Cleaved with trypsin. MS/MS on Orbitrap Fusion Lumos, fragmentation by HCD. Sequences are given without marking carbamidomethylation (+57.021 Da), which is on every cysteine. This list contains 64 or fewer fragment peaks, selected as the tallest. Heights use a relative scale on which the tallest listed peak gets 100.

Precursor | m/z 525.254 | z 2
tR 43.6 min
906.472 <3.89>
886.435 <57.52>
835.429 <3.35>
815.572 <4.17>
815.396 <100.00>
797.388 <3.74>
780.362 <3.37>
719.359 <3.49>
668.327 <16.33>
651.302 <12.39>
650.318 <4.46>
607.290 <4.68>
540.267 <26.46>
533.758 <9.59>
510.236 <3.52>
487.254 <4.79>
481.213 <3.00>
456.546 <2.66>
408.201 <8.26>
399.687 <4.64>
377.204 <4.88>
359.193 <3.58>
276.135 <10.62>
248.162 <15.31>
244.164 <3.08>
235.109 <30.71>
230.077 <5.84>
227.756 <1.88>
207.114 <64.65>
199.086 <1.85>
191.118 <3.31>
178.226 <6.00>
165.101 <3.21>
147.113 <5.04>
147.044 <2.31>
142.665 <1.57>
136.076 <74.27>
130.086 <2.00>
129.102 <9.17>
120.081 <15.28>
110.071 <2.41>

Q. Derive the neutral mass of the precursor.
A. In daltons, 1048.493, from (m/z − 1.00728) × 2.

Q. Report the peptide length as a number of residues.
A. 8 residues long.

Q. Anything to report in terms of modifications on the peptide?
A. No modification to report.

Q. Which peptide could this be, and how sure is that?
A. YAFQYETK (99%)

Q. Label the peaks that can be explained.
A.
  120.081 imm. F
  129.102 y1-H2O
  130.086 y1-NH3
  136.076 imm. Y
  147.113 y1
  207.114 a2
  235.109 b2
  248.162 y2
  276.135 internal-FQ
  359.193 y3-H2O
  377.204 y3
  399.687 y6-NH3^2
  408.201 y6^2
  510.236 b4
  540.267 y4
  650.318 y5-H2O
  651.302 y5-NH3
  668.327 y5
  797.388 y6-H2O
  815.396 y6
  886.435 y7

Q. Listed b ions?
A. b2 and b4.